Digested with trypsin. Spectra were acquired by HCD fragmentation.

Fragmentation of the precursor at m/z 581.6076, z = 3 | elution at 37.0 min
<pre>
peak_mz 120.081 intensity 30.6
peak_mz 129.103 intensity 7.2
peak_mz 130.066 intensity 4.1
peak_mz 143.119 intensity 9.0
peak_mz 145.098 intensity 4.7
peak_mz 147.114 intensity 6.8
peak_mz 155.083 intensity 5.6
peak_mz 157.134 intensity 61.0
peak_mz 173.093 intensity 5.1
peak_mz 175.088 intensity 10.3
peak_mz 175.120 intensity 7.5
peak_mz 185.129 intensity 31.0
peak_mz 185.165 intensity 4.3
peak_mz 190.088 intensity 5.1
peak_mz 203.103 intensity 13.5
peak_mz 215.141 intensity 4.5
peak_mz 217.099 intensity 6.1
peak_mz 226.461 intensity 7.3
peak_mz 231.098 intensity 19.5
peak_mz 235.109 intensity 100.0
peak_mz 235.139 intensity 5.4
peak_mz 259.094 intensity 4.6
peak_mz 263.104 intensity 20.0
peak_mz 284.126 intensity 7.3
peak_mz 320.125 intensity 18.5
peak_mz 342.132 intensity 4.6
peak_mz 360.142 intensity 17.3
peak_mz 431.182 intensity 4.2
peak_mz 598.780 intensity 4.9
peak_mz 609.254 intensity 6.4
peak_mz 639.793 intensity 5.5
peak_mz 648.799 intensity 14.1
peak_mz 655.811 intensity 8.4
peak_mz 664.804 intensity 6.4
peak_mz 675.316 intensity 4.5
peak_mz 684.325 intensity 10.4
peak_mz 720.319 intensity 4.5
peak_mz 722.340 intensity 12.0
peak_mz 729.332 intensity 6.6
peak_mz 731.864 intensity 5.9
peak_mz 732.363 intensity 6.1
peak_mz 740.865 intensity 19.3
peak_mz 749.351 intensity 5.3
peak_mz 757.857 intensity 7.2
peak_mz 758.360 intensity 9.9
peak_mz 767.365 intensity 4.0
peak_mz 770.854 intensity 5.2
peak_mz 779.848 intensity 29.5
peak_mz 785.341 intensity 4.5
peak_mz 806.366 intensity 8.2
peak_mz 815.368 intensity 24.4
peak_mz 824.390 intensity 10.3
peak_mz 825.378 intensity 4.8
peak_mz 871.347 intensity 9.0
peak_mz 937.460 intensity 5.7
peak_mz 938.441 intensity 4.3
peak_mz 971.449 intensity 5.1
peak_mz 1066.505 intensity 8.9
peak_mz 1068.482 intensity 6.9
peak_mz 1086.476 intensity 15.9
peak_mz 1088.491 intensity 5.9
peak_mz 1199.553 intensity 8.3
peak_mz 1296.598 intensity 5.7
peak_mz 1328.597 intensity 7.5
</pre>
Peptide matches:
1. LADPFDFGGGHIDPER, probability 90%
Modifications: none
Molecular formula: C78H111N21O25
Calculated monoisotopic mass: 1741.8060 Da
Error: -2.9 ppm
Cleavages seen: 7 of 15
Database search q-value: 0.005
Protein: Subtilisin-like protease (CFC21_096170, A0A9R1MYB4)
Precursor neutral mass: 1741.801 Da
Assignments: 120.08 immonium F, 157.13 a2, 175.12 y1, 185.13 b2, 284.13 ADP internal, 320.13 DFG internal, 342.13 DPE internal, 664.80 y12-H2O^2, 720.32 b14^2, 722.34 y13^2, 749.35 y6-NH3, 770.85 y14-H2O^2, 779.85 y14^2, 806.37 b7, 815.37 y15^2, 937.46 y9, 1066.51 y10-H2O, 1199.55 y11, 1328.60 y12-H2O